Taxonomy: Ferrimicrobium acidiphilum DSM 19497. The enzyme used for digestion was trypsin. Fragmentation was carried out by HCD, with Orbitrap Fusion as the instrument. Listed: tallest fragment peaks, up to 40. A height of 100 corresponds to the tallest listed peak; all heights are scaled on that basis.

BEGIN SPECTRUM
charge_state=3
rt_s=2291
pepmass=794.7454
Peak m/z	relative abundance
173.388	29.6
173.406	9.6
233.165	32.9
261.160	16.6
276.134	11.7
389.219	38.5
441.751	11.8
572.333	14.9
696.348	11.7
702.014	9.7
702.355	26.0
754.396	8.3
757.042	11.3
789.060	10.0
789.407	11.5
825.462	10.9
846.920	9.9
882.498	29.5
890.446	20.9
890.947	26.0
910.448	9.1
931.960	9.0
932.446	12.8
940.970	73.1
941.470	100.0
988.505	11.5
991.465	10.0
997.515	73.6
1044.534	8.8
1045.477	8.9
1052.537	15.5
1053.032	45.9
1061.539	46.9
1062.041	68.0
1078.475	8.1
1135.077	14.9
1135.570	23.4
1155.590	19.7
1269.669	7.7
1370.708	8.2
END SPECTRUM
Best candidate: IFQITSN[+0.9840]AHTLTGDGPGVLFHR
Confidence in the match: 45%
Observed mass: 2381.214 Da
Matched peaks: 233.165 a2+, 261.160 b2+, 276.134 internal FQ, 389.219 b3+, 441.751 y8++, 572.333 y4+, 789.060 prec-NH3+++, 789.407 y15++, 825.462 y7+, 846.920 y16++, 882.498 y8+, 890.446 y17++, 890.947 y17++ iso1, 931.960 y18-H2O++, 932.446 y18-NH3++, 940.970 y18++, 941.470 y18++ iso1, 988.505 y19-H2O++, 997.515 y9+, 1052.537 y20-H2O++, 1053.032 y20-NH3++, 1061.539 y20++, 1062.041 y20++ iso1, 1135.077 y21++, 1135.570 y21++ iso1, 1155.590 y11+